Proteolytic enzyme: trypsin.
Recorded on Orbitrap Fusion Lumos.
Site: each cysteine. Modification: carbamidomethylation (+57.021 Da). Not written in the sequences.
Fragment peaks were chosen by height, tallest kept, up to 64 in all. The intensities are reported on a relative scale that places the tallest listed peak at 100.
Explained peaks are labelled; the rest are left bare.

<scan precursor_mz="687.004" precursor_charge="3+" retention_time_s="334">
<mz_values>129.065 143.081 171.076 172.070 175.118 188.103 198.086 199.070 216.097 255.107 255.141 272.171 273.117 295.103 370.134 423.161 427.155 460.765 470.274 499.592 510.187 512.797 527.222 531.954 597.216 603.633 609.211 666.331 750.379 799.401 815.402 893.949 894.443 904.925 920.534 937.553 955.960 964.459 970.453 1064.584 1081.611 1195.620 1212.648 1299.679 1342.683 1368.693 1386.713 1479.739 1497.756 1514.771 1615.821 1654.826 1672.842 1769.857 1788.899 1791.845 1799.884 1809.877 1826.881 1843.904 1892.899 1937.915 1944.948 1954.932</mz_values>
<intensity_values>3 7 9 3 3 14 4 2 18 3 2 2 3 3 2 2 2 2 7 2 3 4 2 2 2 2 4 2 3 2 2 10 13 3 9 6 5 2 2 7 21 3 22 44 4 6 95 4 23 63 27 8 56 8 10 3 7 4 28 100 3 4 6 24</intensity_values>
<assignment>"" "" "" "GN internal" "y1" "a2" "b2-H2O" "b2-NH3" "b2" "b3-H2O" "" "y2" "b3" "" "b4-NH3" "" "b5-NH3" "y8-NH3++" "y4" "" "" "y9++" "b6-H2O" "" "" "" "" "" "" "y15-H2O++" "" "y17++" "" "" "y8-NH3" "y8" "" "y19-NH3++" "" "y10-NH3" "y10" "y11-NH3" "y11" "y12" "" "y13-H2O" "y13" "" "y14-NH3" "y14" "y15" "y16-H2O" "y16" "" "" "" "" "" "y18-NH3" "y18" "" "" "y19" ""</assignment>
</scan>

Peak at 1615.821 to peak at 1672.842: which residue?
Observed 57.021, residue mass 57.021, matched to glycine (G).

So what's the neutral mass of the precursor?
Evaluating 3 × (m/z − 1.00728) gives 2057.990 Da.

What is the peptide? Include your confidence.
NTGNGTQSSMGSPLTRPTPR, firm, 99%

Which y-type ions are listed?
y1, y2, y4, y8, y9, y10, y11, y12, y13, y14, y15, y16, y17, y18 and y19.

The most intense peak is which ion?
The identity of the m/z 1843.904 peak is y18: the last 18 residues (GNGTQSSMGSPLTRPTPR), charge 1+.

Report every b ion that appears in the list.
b2 and b3.

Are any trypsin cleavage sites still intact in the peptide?
Zero.